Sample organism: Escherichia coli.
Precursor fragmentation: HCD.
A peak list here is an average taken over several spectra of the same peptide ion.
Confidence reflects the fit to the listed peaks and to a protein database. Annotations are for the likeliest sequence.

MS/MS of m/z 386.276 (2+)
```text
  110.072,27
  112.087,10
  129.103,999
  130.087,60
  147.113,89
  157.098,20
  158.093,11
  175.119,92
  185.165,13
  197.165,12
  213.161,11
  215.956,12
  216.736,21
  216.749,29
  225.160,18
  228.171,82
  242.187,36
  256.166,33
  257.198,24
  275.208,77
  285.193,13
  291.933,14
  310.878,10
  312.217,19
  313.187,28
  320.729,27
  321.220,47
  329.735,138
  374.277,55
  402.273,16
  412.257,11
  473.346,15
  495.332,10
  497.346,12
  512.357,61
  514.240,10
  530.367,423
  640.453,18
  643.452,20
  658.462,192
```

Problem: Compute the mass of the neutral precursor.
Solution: Subtract 1.00728 from the m/z and multiply the result by 2: 770.537 Da.

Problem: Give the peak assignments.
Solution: [(147.113, "y1 +K"), (275.208, "y2 +K"), (374.277, "y3 +V"), (473.346, "y4 +V"), (530.367, "y5 +G"), (658.462, "y6 +K"), (329.735, "y6^2"), (242.187, "b2 +IK"), (497.346, "b5 +GVV"), (129.103, "y1-H2O"), (130.087, "y1-NH3"), (257.198, "y2-H2O"), (321.220, "y6-NH3^2"), (225.160, "b2-NH3"), (157.098, "int GV"), (228.171, "int VK"), (256.166, "int GVV"), (285.193, "int KGV")]

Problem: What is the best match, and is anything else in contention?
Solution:
  IKGVVKK	99%

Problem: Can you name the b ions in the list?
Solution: b2 and b5.

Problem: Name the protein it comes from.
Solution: Phosphoribosylformylglycinamidine cyclo-ligase (purM, P08178), residues 26 to 32.

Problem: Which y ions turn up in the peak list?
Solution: y1, y2, y3, y4, y5 and y6.

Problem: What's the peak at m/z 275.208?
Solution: The peak at m/z 275.208 is the ion y2, which here means the last 2 residues (KK), charge 1+.